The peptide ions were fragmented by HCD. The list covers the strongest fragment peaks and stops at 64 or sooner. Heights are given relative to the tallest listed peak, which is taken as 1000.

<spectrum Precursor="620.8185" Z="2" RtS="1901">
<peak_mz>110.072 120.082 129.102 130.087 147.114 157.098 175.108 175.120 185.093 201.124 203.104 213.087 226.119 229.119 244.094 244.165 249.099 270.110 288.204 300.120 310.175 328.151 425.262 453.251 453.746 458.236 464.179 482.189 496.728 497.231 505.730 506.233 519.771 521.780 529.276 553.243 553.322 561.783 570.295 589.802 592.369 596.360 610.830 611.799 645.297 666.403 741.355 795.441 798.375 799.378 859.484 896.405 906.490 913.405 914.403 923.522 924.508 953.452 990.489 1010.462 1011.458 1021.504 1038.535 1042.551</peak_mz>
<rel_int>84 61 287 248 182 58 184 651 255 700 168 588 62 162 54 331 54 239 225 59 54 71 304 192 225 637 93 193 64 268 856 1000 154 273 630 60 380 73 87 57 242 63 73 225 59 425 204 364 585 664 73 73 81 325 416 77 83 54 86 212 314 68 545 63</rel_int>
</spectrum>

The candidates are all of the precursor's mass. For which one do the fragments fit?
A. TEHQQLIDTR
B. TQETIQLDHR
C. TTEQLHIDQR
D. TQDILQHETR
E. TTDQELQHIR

E, that is, TTDQELQHIR.

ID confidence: confident
Matched peaks: {"y1": 175.120, "y2": 288.204, "y3": 425.262, "y4": 553.322, "y5": 666.403, "y6": 795.441, "y8": 1038.535, "y8 2+": 519.771, "y9 2+": 570.295, "b2": 203.104, "y7-NH3": 906.490, "y7-H2O 2+": 453.251, "y7-NH3 2+": 453.746, "y8-NH3": 1021.504, "y9-NH3 2+": 561.783, "b2-H2O": 185.093, "b3-H2O": 300.120, "b7-H2O": 798.375, "a2": 175.108, "immonium H": 110.072}